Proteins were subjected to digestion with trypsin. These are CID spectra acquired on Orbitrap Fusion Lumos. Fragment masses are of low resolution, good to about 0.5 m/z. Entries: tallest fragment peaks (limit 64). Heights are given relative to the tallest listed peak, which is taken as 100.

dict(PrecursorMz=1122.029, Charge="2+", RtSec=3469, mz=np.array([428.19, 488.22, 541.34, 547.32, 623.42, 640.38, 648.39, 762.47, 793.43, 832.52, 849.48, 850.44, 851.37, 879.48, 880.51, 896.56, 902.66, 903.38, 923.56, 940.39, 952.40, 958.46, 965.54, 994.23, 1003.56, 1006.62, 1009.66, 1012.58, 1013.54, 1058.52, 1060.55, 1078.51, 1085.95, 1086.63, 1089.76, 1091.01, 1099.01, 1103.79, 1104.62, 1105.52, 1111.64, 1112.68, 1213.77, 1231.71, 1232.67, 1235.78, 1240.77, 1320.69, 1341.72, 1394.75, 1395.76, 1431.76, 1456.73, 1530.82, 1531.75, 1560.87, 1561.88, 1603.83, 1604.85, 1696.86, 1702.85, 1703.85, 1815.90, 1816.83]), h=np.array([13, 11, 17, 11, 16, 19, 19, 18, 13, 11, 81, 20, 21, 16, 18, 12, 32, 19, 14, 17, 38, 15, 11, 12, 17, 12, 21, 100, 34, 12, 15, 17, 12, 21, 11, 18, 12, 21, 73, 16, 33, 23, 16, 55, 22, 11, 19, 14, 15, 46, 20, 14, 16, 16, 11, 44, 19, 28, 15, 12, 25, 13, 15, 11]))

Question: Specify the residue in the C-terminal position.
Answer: K, that is, lysine.

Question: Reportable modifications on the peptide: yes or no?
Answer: Yes, oxidation on M7.

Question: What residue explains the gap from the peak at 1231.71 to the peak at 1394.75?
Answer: Subtraction gives 163.04, which matches the residue mass of tyrosine (Y) (163.06).

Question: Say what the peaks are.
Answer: y6 547.32 | y7 648.39 | y8 762.47 | y9 849.48 | y10 1012.58 | y11 1111.64 | y12 1240.77 | y13 1341.72 | y14 1456.73 | y15 1603.83 | y16 1702.85 | y17 1815.90 | b4 428.19 | b5 541.34 | b6 640.38 | b8 902.66 | b9 1003.56 | b11 1231.71 | b12 1394.75 | b15 1696.86 | y9-NH3 832.52 | b6-NH3 623.42 | b11-H2O 1213.77 | a10 1104.62 | y9 13C 850.44 | y10 13C 1013.54 | y11 13C 1112.68 | b11 13C 1232.67 | b12 13C 1395.76 | y15 13C 1604.85 | y16 13C 1703.85 | y17 13C 1816.83

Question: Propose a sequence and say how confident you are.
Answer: DVNVLVM(+15.99)DTEVYSNTGGQASK (confidence 99%)